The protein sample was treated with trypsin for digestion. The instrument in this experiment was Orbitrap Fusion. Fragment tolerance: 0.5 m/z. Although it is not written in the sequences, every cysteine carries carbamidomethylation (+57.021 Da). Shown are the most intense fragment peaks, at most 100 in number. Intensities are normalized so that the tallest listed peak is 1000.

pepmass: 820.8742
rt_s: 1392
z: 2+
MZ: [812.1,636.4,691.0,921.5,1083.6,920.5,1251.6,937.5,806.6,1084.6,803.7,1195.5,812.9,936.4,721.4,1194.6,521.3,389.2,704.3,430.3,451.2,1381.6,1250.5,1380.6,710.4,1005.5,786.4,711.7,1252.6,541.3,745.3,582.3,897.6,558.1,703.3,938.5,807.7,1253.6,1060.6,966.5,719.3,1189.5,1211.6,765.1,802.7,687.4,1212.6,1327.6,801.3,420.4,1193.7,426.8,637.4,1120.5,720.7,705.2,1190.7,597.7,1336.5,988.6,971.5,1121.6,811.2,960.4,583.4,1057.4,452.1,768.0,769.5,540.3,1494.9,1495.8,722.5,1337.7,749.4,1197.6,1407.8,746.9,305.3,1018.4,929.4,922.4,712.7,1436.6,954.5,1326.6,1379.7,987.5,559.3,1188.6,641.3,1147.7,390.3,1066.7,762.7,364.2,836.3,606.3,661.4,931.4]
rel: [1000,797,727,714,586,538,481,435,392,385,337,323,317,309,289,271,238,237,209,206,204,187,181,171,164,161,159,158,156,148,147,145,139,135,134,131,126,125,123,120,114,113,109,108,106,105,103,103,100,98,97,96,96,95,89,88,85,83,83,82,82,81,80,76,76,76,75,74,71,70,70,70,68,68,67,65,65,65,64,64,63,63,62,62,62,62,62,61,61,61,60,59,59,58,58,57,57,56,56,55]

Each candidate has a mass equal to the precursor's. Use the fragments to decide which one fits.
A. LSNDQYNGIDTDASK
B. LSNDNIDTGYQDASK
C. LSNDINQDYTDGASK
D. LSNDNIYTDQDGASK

A. Counting the matched b and y ions gives 20 for A, 12 for B, 9 for C and 10 for D.

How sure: confident, 99%
Marked peaks: y3 at 305.3 | y4 at 420.4 | b4 at 430.3 | y5 at 521.3 | b5-H2O at 540.3 | b5-NH3 at 541.3 | y11²⁺ at 606.3 | y6 at 636.4 | y6 iso1 at 637.4 | b6-H2O at 703.3 | b6-NH3 at 704.3 | b6-NH3 iso1 at 705.2 | b6 at 721.4 | b6 iso1 at 722.5 | y7 at 749.4 | y8 at 806.6 | y8 iso1 at 807.7 | precursor-H2O²⁺ at 812.1 | y9 at 920.5 | b9-H2O at 987.5 | b9-NH3 at 988.6 | b9 at 1005.5 | y10 at 1083.6 | y10 iso1 at 1084.6 | b10 at 1120.5 | b10 iso1 at 1121.6 | y11-NH3 at 1194.6 | y11 at 1211.6 | y11 iso1 at 1212.6 | y12 at 1326.6 | b12 at 1336.5 | b12 iso1 at 1337.7 | a13 at 1379.7 | b13 at 1407.8